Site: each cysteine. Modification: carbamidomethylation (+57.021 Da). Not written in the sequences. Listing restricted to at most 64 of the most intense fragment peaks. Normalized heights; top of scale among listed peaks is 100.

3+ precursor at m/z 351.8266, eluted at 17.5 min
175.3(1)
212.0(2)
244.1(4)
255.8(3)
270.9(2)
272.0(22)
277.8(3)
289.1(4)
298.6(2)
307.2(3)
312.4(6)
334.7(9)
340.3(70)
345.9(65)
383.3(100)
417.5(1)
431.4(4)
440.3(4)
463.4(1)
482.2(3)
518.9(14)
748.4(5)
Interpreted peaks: [(175.3, "y1"), (312.4, "y2"), (277.8, "y4++"), (334.7, "y5++"), (383.3, "y6++"), (289.1, "b2"), (748.4, "y6-NH3"), (272.0, "b2-NH3"), (482.2, "b4-H2O"), (298.6, "b5-H2O++"), (431.4, "b7-H2O++"), (345.9, "p-H2O+++")]
Best match: QCPNNQHR
Reliability: very strong
Precursor mass error: +0.9 ppm; Intensity explained: 68%; Bonds covered: 5 of 7; Source protein: Papilin (X975_21234, A0A8X6QDY1); Position in protein: 23-30; Observed mass: 1052.458 Da; Termini: one end was not made by the enzyme; Order not shown by the fragments: Q1-C2, N5-Q6

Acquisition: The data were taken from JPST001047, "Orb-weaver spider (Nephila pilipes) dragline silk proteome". Species: Nephila pilipes. Sample details: material: dragline silk. Protease: trypsin. The spectra were recorded on LTQ Orbitrap. Fragments were measured at unit resolution, so match them within 0.5 m/z.